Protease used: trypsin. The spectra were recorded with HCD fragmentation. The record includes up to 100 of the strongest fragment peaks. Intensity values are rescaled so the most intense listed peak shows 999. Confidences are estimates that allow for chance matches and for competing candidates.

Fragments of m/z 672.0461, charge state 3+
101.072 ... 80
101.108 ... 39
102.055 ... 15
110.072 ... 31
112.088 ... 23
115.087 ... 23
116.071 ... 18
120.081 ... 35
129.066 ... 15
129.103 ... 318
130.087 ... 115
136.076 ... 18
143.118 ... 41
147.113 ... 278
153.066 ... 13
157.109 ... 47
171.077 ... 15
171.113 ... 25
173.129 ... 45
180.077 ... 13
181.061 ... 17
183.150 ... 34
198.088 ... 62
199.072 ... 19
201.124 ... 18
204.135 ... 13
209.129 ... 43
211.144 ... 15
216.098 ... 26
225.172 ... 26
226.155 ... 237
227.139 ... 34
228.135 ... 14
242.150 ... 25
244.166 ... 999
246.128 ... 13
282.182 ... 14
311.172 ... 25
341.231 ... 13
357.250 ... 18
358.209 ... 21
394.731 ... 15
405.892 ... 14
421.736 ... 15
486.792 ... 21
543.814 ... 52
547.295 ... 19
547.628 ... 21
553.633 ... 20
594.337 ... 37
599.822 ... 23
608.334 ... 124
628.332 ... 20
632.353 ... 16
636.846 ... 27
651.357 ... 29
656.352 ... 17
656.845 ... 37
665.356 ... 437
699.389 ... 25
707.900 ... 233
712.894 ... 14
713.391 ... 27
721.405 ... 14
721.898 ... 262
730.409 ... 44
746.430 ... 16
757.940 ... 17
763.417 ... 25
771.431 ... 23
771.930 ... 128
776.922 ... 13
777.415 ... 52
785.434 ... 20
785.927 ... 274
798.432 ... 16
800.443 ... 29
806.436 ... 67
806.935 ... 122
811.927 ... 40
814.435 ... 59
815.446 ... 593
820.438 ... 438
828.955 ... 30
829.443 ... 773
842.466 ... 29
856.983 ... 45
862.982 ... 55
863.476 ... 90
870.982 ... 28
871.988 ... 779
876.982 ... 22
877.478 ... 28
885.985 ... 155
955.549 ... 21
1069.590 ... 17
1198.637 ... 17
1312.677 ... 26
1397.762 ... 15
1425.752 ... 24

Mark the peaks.
y1 +K (147.113), y2 +P (244.166), y3 +I (357.250), b3 +RIA (341.231), b6 +YGA (632.353), b7(2+) +R (394.731), b9(2+) +AL (486.792), b10(2+) +N (543.814), b11(2+) +E (608.334), b12(2+) +G (636.846), b13(2+) +G (665.356), b14(2+) +L (721.898), b15(2+) +Q (785.927), b16(2+) +S (829.443), b17(2+) +I (885.985), y1-H2O (129.103), y1-NH3 (130.087), y2-H2O (226.155), y2-NH3 (227.139), b7-NH3 (771.431), b8-NH3 (842.466), b8-NH3(2+) (421.736), b9-NH3 (955.549), b10-NH3 (1069.590), b11-NH3 (1198.637), b11-NH3(2+) (599.822), b12-NH3(2+) (628.332), b13-NH3 (1312.677), b13-H2O(2+) (656.352), b13-NH3(2+) (656.845), b14-NH3 (1425.752), b14-H2O(2+) (712.894), b14-NH3(2+) (713.391), b15-H2O(2+) (776.922), b15-NH3(2+) (777.415), b16-H2O(2+) (820.438), b17-H2O(2+) (876.982), b17-NH3(2+) (877.478), internal GA (129.066), internal GL-CO (143.118), internal GL (171.113), internal SI-CO (173.129), internal IP-CO (183.150), internal QS-H2O (198.088), internal SI (201.124), internal IP (211.144), internal QS (216.098), internal LN (228.135), internal LQ (242.150), imm Q (101.072), imm K (101.108), imm E (102.055), imm R-NH3 (112.088), imm Y (136.076)

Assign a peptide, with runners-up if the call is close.
RIAYGARALNEGGLQSIPK
How sure: almost certain, 99%

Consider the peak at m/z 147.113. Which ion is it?
It is y1 at m/z 147.113: the last residue (K), charge 1+.

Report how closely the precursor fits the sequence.
The m/z should be 672.0446 in theory, so the error is +2.2 ppm.

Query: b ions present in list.
b3, b6, b7, b9, b10, b11, b12, b13, b14, b15, b16 and b17.

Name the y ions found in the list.
y1, y2 and y3.